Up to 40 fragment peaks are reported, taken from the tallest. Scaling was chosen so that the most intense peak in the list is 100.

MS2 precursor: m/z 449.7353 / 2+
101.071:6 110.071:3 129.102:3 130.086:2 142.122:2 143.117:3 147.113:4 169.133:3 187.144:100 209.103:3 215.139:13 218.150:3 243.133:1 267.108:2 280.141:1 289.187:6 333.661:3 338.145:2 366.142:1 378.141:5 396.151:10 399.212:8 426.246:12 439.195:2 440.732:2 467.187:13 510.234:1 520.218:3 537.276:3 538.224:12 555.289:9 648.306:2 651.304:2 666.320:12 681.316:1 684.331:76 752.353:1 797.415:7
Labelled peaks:
ion	m/z
y1 +K	147.11
y2 +A	218.15
y3 +A	289.19
y4 +H	426.25
y5 +E	555.29
y6 +E	684.33
y7 +I	797.42
y7++	399.21
b2 +TI	215.14
b6	681.32
b7 +A	752.35
y1-H2O	129.10
y1-NH3	130.09
y5-H2O	537.28
y6-H2O	666.32
y6-H2O++	333.66
a2	187.14
precursor-H2O++	440.73
internal HA	209.10
internal IE	243.13
internal EH	267.11
internal HAA	280.14
internal EHA	338.15
internal EEH-H2O	378.14
internal EEH	396.15
internal EEHA	467.19
imm. H	110.07
Suggested sequence: TIEEHAAK
Conf.: very high, 99%
Other possibilities: none in contention
Modifications: none
Precursor error: +0.5 ppm
Share of listed intensity explained: 89%
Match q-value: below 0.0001
Residues whose order the peaks leave open: none

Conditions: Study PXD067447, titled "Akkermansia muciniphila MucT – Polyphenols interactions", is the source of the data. The sample analysed here came from Akkermansia muciniphila ATCC BAA-835. Conditions of this sample: strain: MucT (ATCC BAA-835); material: cells; medium: basal medium; treatment: vehicle control; time: 21 h. Enzymatic digestion was performed using trypsin. Which instrument and fragmentation? Orbitrap Exploris 480 and HCD.